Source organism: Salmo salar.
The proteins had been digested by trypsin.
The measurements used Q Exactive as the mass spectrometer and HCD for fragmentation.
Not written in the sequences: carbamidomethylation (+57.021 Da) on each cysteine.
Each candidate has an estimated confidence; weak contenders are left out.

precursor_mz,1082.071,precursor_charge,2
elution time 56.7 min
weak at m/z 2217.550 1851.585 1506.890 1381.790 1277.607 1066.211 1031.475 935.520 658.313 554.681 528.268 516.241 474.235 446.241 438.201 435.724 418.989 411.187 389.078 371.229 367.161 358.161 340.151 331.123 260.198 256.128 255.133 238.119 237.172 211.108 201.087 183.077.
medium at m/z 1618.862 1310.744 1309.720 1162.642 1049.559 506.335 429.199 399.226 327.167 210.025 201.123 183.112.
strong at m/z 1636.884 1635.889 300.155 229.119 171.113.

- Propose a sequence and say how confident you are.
  AVEVEPSAAFLNTNDVFVLK
Assignment confidence: 99%

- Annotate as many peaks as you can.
  b2 171.113, VE-CO internal 201.123, VE-H2O internal 211.108, VE internal 229.119, PSA-H2O internal 238.119, PSA internal 256.128, y2 260.198, b3 300.155, PSAA internal 327.167, TND internal 331.123, EVE-H2O internal 340.151, EVE internal 358.161, a4 371.229, b4 399.226, AFLN internal 446.241, PSAAF internal 474.235, y4 506.335, b5 528.268, y8 935.520, y9 1049.559, y10 1162.642, y11 1309.720, y15-NH3 1618.862, y15 1635.889, y15 isotope 1636.884

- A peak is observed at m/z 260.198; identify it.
  m/z 260.198 = y2; the last 2 residues (LK), charge 1+.

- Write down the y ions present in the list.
  y2, y4, y8, y9, y10, y11 and y15.

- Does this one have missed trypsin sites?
  None present.